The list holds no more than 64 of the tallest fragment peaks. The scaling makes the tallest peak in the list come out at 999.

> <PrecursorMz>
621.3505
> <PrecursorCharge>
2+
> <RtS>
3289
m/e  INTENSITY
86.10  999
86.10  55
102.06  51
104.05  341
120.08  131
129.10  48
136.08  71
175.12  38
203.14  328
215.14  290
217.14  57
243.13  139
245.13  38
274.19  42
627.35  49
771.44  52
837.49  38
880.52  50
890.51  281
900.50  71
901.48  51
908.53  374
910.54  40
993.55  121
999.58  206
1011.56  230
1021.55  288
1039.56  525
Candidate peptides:
1. ELVERPLAMLA, probability 99%
Theoretical neutral mass: 1240.6849 Da | Precursor error: +1.2 ppm | Explained intensity: 87% | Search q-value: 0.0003 | Measured neutral mass: 1240.686 Da
Assigned peaks:
y2 203.14
y7 771.44
y8 900.50
y9 999.58
b2 243.13
b5 627.35
b7 837.49
b8 908.53
b9 1039.56
b8-H2O 890.51
b9-H2O 1021.55
a1 102.06
a2 215.14
a9 1011.56
internal-ML-CO 217.14
internal-ML 245.13
imm(L/I) 86.10
imm(M) 104.05

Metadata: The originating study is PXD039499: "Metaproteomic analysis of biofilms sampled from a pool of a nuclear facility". Bead-beating extraction, short SDS-PAGE band, reduction and alkylation, trypsin digestion; nanoLC on C18, 60 min gradient, Q Exactive HF data-dependent top20. Sample conditions: organism: biofilm bacterial community (Sphingomonas, Caulobacter, Acidovorax); material: biofilm scraped from pool wall; setting: storage pool for radioactive materials in a nuclear facility. Digestion of the proteins employed trypsin. MS/MS acquired on Q Exactive HF.